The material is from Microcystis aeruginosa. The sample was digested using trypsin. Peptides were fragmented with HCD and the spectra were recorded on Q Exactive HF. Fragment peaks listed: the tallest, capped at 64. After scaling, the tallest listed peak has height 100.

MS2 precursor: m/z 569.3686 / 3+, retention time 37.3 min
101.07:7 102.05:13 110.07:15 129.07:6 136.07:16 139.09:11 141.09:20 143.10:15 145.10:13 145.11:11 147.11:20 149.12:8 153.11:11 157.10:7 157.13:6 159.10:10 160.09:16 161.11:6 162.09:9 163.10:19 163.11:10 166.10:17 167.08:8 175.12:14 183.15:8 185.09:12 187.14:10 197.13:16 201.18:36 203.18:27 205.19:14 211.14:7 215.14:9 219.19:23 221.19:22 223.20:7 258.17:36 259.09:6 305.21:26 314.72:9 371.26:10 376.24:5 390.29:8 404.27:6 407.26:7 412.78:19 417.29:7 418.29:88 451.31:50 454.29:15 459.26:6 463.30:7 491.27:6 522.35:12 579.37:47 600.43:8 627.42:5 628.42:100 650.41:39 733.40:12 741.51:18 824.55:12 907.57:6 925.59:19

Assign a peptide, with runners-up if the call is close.
- (itraq8)-LPIITTIAGAK(itraq8)	0.99

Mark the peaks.
305.21 → cleaved tag
390.29 → a(1)
418.29 → b(1)
451.31 → y(1)
522.35 → y(2)
579.37 → y(3)
600.43 → a(3)
628.42 → b(3)
650.41 → y(4)
741.51 → b(4)
824.55 → b(5)-H2O
925.59 → b(6)-H2O

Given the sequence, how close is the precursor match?
The m/z should be 569.3727 in theory, so the error is -7.2 ppm.

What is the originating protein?
Carbamoyl phosphate synthase large chain (pyrA, B0JWX7), residues 1047 to 1057.